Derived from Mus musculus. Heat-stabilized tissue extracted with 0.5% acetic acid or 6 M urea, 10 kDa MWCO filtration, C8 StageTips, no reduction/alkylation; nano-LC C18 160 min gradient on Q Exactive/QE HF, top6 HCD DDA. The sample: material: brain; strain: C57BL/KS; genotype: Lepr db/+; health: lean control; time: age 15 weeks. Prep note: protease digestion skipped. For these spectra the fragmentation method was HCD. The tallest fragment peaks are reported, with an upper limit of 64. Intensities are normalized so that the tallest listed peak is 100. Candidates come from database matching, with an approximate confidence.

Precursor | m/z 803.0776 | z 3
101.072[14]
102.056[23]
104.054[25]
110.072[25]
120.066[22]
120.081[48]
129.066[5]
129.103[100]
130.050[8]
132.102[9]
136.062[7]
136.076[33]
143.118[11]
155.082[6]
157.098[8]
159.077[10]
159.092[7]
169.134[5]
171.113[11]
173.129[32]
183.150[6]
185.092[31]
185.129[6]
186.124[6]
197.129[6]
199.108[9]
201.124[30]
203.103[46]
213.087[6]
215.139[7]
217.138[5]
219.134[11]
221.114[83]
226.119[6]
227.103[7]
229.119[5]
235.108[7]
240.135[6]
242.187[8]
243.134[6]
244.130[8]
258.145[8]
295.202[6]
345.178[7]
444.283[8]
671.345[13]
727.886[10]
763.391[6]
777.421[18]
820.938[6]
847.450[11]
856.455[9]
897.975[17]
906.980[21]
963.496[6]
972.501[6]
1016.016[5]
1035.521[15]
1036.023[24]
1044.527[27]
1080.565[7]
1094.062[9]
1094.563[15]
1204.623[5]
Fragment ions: 102.056 y1-H2O, 104.054 immonium M, 110.072 immonium H, 120.066 y1, 129.103 internal-GV-CO, 136.076 immonium Y, 157.098 internal-GV, 159.077 internal-SA, 171.113 internal-TP-CO, 173.129 internal-VT-CO, 197.129 internal-LT-H2O, 199.108 internal-TP, 201.124 internal-VT, 203.103 y2-H2O, 215.139 internal-LT, 221.114 y2, 226.119 internal-SGV-H2O, 229.119 internal-DL, 240.135 internal-VSA-H2O, 242.187 b2, 244.130 internal-SGV, 258.145 internal-VSA, 345.178 internal-SGVT, 444.283 b4, 671.345 b12++, 727.886 b13++, 777.421 b14++, 820.938 b15++, 847.450 b16-H2O++, 856.455 b16++, 897.975 b17-H2O++, 906.980 b17++, 963.496 b18-H2O++, 972.501 b18++, 1016.016 b19++, 1035.521 b20-H2O++, 1036.023 b20-NH3++, 1044.527 b20++, 1094.062 b21++, 1094.563 b21++ isotope, 1204.623 b11
Ranked matches: {"KLTTPTYGDLNHLVSATMSGVTT": 0.99}
PTMs: none
Mass error: +0.4 ppm
Share of listed intensity explained: 76%
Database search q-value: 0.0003